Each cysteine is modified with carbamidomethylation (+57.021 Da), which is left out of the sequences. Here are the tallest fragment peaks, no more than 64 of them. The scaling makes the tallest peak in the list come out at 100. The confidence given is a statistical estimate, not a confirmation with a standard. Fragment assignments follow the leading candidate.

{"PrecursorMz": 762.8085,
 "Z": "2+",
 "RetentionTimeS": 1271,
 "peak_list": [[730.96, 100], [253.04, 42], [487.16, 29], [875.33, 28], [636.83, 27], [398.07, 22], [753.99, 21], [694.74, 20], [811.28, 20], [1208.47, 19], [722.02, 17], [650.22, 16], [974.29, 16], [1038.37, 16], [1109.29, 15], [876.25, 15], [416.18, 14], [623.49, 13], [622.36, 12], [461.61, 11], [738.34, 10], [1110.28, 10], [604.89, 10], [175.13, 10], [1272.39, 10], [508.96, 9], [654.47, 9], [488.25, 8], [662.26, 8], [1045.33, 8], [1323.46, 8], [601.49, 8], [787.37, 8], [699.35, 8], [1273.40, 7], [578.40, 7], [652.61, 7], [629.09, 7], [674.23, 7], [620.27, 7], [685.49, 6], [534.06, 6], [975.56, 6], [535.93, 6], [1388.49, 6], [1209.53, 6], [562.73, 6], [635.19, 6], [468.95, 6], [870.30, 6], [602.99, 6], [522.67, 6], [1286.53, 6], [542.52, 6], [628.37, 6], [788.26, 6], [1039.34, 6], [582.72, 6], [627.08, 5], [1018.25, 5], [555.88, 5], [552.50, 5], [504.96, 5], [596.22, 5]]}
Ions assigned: 175.13 [y1+ +R], 738.34 [y6+], 875.33 [y7+ +H], 1038.37 [y8+ +Y], 1109.29 [y9+ +A], 1272.39 [y10+ +Y], 636.83 [y10++], 694.74 [y11++ +D], 253.04 [b2+ +HD], 416.18 [b3+ +Y], 487.16 [b4+ +A], 650.22 [b5+ +Y], 787.37 [b6+ +H], 620.27 [y5-NH3+], 398.07 [b3-H2O+], 468.95 [b4-H2O+], 870.30 [b7-H2O+], 622.36 [a5+], 753.99 [prec-H2O++], 488.25 [b4+ M+1], 876.25 [y7+ M+1], 1039.34 [y8+ M+1], 1110.28 [y9+ M+1], 1273.40 [y10+ M+1]
Matches:
#1 HDYAYHTEAM[Oxidation]DR, 90%
Modified residues: oxidation on M10
Monoisotopic mass: 1523.6099 Da
Precursor mass error: -4.9 ppm
Matched intensity: 47%
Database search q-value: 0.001
Protein match: Iron-only hydrogenase maturation rSAM protein HydG (hydG, D6GSQ0)
Taxon: Filifactor alocis
Measured neutral mass: 1523.602 Da
Order not fixed by the main ion series: T7-D11

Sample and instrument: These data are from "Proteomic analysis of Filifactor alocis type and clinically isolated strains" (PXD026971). Taxon: Filifactor alocis. Experimental condition: material: cells; medium: fastidious anaerobe agar; time: 3 days; extract: tryptic digest (PreOmics iST). The protease here was trypsin. Instrument: Orbitrap Fusion; fragmentation: HCD. The fragment scans are low resolution (about ±0.5 m/z).